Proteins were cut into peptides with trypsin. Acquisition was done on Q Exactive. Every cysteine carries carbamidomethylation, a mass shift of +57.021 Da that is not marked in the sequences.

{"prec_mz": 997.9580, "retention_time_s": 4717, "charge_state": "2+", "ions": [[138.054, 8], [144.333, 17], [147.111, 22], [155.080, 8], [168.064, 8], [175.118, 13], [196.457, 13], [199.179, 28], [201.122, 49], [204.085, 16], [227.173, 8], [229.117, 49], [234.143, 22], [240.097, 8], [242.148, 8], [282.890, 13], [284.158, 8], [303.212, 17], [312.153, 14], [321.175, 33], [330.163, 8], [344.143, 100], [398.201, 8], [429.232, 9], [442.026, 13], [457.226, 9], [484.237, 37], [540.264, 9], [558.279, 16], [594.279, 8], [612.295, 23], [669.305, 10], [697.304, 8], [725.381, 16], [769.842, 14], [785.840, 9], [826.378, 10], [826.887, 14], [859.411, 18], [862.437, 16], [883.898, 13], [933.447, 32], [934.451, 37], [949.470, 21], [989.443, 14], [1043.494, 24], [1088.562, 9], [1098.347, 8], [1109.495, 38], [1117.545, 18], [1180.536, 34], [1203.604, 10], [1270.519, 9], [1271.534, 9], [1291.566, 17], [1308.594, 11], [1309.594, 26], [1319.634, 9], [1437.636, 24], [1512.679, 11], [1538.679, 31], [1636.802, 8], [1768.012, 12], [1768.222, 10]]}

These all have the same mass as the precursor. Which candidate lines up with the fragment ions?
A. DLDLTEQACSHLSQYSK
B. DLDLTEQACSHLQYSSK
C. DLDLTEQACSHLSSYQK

B, sequence DLDLTEQACSHLQYSSK. In terms of matched b and y ions, the counts are 19 for A, 21 for B and 18 for C.

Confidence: confident
Interpreted peaks: {"b3": 344.143, "b2": 229.117, "a2": 201.122, "y9": 1109.495, "y4": 484.237, "y10": 1180.536, "y3": 321.175, "y13": 1538.679, "y12": 1437.636, "y5": 612.295, "y1": 147.111, "y2": 234.143, "y8": 949.470, "y11-NH3": 1291.566, "b5": 558.279, "y6": 725.381, "y7": 862.437, "internal DLT-H2O": 312.153, "y13^2": 769.842, "parent-NH3^2": 989.443, "y14^2 isotope": 826.887, "y15^2": 883.898, "y11": 1308.594, "y14^2": 826.378, "b6-H2O": 669.305, "b4": 457.226, "b11": 1270.519, "b5-H2O": 540.264, "a4": 429.232, "internal LQ": 242.148, "internal DLT": 330.163, "y5-H2O": 594.279}